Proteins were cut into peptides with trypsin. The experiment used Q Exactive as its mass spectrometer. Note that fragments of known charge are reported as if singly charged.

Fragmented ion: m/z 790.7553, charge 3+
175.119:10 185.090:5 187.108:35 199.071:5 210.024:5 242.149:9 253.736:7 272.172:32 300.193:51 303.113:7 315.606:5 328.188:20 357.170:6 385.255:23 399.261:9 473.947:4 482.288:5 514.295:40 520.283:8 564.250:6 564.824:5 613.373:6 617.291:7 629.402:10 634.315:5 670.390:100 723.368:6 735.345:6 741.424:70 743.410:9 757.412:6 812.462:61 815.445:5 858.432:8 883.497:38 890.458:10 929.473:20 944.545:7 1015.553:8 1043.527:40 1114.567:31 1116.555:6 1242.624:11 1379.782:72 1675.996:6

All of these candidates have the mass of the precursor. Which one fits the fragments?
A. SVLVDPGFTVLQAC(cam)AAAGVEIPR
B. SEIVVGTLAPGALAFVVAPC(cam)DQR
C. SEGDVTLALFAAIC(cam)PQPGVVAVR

A = SVLVDPGFTVLQAC(cam)AAAGVEIPR.

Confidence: 99%
Fragment matches:
- 175.119: y1
- 187.108: b2
- 242.149: int LQ
- 272.172: y2
- 300.193: b3
- 303.113: int AC(cam)A
- 328.188: int LVD
- 385.255: y3
- 399.261: b4
- 514.295: b5
- 613.373: y5
- 670.390: y6
- 741.424: y7
- 812.462: y8
- 883.497: y9
- 1015.553: b10
- 1043.527: y10
- 1114.567: y11
- 1242.624: y12